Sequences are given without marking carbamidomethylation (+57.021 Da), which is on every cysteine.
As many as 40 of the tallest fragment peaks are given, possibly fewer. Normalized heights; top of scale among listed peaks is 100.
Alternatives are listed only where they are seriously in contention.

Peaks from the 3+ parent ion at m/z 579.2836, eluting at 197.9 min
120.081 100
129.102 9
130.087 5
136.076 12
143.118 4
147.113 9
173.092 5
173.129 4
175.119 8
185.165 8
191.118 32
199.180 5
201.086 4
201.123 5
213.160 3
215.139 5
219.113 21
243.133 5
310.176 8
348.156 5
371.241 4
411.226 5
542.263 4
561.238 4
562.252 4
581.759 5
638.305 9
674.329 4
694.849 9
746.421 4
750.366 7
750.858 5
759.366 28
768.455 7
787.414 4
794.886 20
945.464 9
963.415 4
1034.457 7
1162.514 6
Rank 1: FAELIQAADNVMTYK, carrying a sodium ion in place of a proton (+21.982 Da) at an undetermined site (prob. 90%)
Annotated peaks: 120.081 (Imm-F), 129.102 (y1-18), 130.087 (y1-17), 136.076 (Imm-Y), 147.113 (y1), 173.092 (AE-28 internal), 191.118 (a2), 201.086 (AE internal), 215.139 (EL-28 internal), 219.113 (b2), 243.133 (EL internal), 310.176 (y2), 348.156 (b3), 411.226 (y3), 542.263 (y4), 581.759 (y10^2+), 638.305 (y11^2+), 694.849 (y12^2+), 750.366 (y13-18^2+), 750.858 (y13-17^2+), 759.366 (y13^2+), 794.886 (y14^2+), 963.415 (y8), 1034.457 (y9), 1162.514 (y10)

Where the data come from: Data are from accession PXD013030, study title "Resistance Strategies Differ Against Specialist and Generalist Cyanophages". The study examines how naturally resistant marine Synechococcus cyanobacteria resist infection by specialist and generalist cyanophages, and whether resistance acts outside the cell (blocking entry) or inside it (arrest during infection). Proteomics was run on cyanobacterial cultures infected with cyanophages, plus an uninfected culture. The digest was prepared with trypsin. Mass spectrometer Q Exactive, fragmentation HCD.